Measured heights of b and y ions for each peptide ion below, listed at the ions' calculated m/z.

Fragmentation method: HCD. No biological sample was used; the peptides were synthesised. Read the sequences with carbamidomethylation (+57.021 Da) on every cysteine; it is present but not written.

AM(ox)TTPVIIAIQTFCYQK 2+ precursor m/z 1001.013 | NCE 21
147.1128 37 y1
219.0798 168 b2
275.1714 37 y2
320.1275 105 b3
421.1751 384 b4
438.2347 71 y3
518.2279 11 b5
598.2654 156 y4
617.2963 182 b6
730.3804 212 b7
745.3338 99 y5
790.9289 191 y13++
841.4528 54 y14++
843.4645 185 b8
846.3815 171 y6
891.9766 28 y15++
914.5016 95 b9
974.4400 304 y7
1027.5856 105 b10
1087.5240 243 y8
1155.6442 43 b11
1158.5612 527 y9
1256.6919 36 b12
1271.6453 479 y10
1384.7294 290 y11
1403.7603 17 b13
1483.7977 32 y12
1563.7909 25 b14
1580.8505 999 y13
1681.8982 55 y14
1782.9459 52 y15
1854.9128 17 b16

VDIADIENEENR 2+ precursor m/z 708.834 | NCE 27
175.1190 70 y1
215.1026 447 b2
289.1619 173 y2
328.1867 739 b3
395.6699 5 y6++
399.2238 233 b4
418.2045 172 y3
452.2120 21 y7++
509.7254 18 y8++
514.2507 426 b5
545.2440 41 y9++
547.2471 141 y4
601.7860 175 y10++
627.3348 100 b6
659.2995 11 y11++
661.2900 477 y5
756.3774 33 b7
790.3326 999 y6
870.4203 8 b8
903.4166 477 y7
999.4630 13 b9
1018.4436 925 y8
1089.4807 840 y9
1128.5055 3 b10
1202.5648 136 y10
1242.5485 2 b11
1317.5917 83 y11

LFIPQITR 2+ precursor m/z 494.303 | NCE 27
175.1190 10 y1
259.1583 2 y4++
261.1598 666 b2
276.1666 7 y2
307.6847 294 y5++
364.2267 110 y6++
374.2438 46 b3
389.2507 17 y3
471.2966 1 b4
517.3093 25 y4
599.3552 1 b5
614.3621 999 y5
712.4392 1 b6
727.4461 187 y6
874.5145 34 y7

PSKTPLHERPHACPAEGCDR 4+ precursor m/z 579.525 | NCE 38
157.0972 272 b3++
175.1190 545 y1
185.0921 213 b2
313.1870 127 b3
402.6689 324 y7++
414.2347 162 b4
427.5668 109 b11+++
451.2458 171 b12+++
504.5894 169 b13+++
507.1980 704 y4
564.5757 178 y14+++
634.6213 317 y16+++
636.2406 722 y5
640.8466 130 b11++
668.3039 213 y17+++
676.3651 165 b12++
707.2777 549 y6
713.3091 117 y12++
756.3804 177 b13++
777.8304 164 y13++
804.3305 999 y7
846.3599 349 y14++
902.9019 111 y15++
951.4283 802 y16++
964.3611 133 y8
1001.9521 99 y17++

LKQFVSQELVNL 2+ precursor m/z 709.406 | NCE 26
132.1019 55 y1
242.1863 153 b2
246.1448 999 y2
345.2133 179 y3
370.2449 88 b3
416.2398 4 b7++
458.2973 48 y4
480.7611 132 b8++
517.3133 110 b4
537.3031 176 b9++
586.8373 81 b10++
587.3399 86 y5
616.3817 528 b5
643.8588 87 b11++
652.8641 5 y11++
703.4138 78 b6
715.3985 22 y6
802.4305 83 y7
831.4723 97 b7
901.4989 15 y8
960.5149 269 b8
1048.5674 6 y9
1073.5990 486 b9
1172.6674 661 b10
1176.6259 20 y10
1286.7103 36 b11
1304.7208 11 y11

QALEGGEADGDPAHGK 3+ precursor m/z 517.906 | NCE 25
147.1128 95 y1
200.1030 168 b2
204.1343 153 y2
255.1452 370 y5++
313.1870 79 b3
341.1694 129 y7++
398.6828 107 y8++
412.2303 44 y4
434.2014 248 y9++
442.2296 85 b4
498.7227 91 y10++
509.2831 561 y5
527.2334 99 y11++
555.7441 999 y12++
620.2654 594 y13++
624.3100 91 y6
676.8075 325 y14++
681.3315 312 y7
685.3151 169 b7
712.3260 104 y15++
796.3584 324 y8
867.3955 125 y9

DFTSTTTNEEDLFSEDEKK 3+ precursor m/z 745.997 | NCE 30
147.1128 487 y1
263.1026 999 b2
275.2078 336 y2
364.1503 397 b3
404.2504 172 y3
441.7138 98 y7++
519.2773 205 y4
620.2906 67 y10++
648.3199 297 y5
735.3519 735 y6
741.8334 186 y12++
792.3572 318 y13++
842.8810 469 y14++
882.4203 690 y7
893.4049 431 y15++
936.9209 436 y16++
987.4448 704 y17++
995.5044 260 y8
1110.5314 328 y9
1239.5740 250 y10
1482.6594 166 y12

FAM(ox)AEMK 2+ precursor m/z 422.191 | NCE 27
147.1128 301 y1
219.1128 358 b2
278.1533 343 y2
313.1378 86 y5++
348.6564 91 y6++
366.1482 110 b3
407.1959 72 y3
437.1853 53 b4
478.2330 359 y4
566.2279 64 b5
625.2684 999 y5
696.3055 922 y6

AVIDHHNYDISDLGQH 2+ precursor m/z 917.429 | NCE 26
156.0768 999 y1
171.1128 61 b2
284.1353 82 y2
284.1969 19 b3
341.1568 365 y3
399.2238 24 b4
454.2408 457 y4
533.2410 46 b9++
536.2827 225 b5
569.2678 99 y5
589.7831 37 b10++
633.2991 16 b11++
649.7916 105 y11++
656.2998 244 y6
673.3416 223 b6
690.8126 272 b12++
718.3211 613 y12++
747.3546 65 b13++
769.3839 205 y7
775.8346 244 y13++
787.3846 114 b7
832.3766 181 y14++
839.8947 172 b15++
881.9108 36 y15++
884.4108 100 y8
950.4479 109 b8
1047.4741 124 y9
1065.4749 239 b9
1161.5171 213 y10
1178.5588 184 b10
1265.5909 45 b11
1298.5760 202 y11
1380.6179 236 b12
1435.6349 26 y12
1493.7019 111 b13
1550.7234 99 b14
1678.7820 178 b15

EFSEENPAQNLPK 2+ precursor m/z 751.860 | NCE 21
244.1656 848 y2
277.1183 82 b2
357.2496 151 y3
471.2926 229 y4
599.3511 196 y5
613.8042 299 y11++
622.2355 127 b5
736.2784 175 b6
767.4410 999 y7
881.4839 601 y8
1010.5266 382 y9
1139.5691 105 y10
1226.6012 361 y11
1259.5538 332 b11

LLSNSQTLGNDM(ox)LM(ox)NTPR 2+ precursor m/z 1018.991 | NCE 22
272.1717 389 y2
373.2194 147 y3
428.2504 40 b4
487.2623 118 y4
515.2824 38 b5
634.2977 165 y5
643.3409 160 b6
744.3887 134 b7
747.3818 46 y6
805.3691 53 y14++
857.4727 348 b8
862.3906 199 y15++
894.4172 113 y7
905.9066 804 y16++
914.4942 51 b9
1009.4442 251 y8
1028.5371 99 b10
1123.4871 169 y9
1180.5085 999 y10
1290.5995 45 b12
1293.5925 380 y11
1394.6403 373 y12
1403.6835 40 b13
1522.6989 99 y13
1550.7189 46 b14
1609.7308 40 y14
1765.8096 46 b16

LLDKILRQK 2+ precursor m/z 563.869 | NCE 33
147.1128 100 y1
227.1754 218 b2
275.1714 42 y2
329.2239 21 y5++
342.2024 147 b3
393.2714 305 y6++
426.7869 35 b7++
431.2725 178 y3
450.7849 579 y7++
470.2973 114 b4
490.8162 66 b8++
507.3269 544 y8++
544.3566 522 y4
583.3813 144 b5
657.4406 682 y5
696.4655 26 b6
785.5356 364 y6
852.5665 70 b7
900.5625 999 y7
980.6251 37 b8
1013.6466 103 y8

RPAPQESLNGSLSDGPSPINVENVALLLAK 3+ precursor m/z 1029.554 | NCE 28
147.1128 189 y1
218.1499 355 y2
331.2340 265 y3
444.3181 194 y4
557.4021 140 y5
569.2860 172 b11++
625.8280 150 b12++
628.4392 203 y6
697.4243 999 y13++
726.8575 119 b14++
755.3682 213 b15++
766.3842 428 b7
789.4667 817 y15++
803.8947 125 b16++
817.9774 449 y16++
847.4106 398 b17++
879.4683 321 b8
919.0069 212 y18++
952.4791 198 b19++
970.5931 846 y9
993.5112 290 b9
1050.5327 306 b10
1069.6616 332 y10
1104.5972 306 y22++
1137.5647 356 b11
1183.7045 754 y11
1250.6488 444 b12
1337.6808 255 b13
1393.8413 842 y13
1452.7078 586 b14
1509.7292 576 b15
1577.9261 196 y15
1693.8140 307 b17

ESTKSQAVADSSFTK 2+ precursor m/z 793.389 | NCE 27
147.1128 125 y1
217.0819 15 b2
248.1605 197 y2
318.1296 32 b3
395.2289 99 y3
446.2245 104 b4
482.2609 81 y4
533.2566 179 b5
569.2930 529 y5
634.8277 373 y12++
661.3151 154 b6
684.3199 232 y6
685.3515 406 y13++
720.3361 89 b14++
728.8676 289 y14++
732.3522 139 b7
755.3570 719 y7
831.4207 236 b8
854.4254 479 y8
902.4578 72 b9
925.4625 524 y9
1017.4847 300 b10
1053.5211 293 y10
1104.5167 24 b11
1140.5531 999 y11
1191.5488 26 b12
1268.6481 64 y12
1338.6172 69 b13
1439.6649 50 b14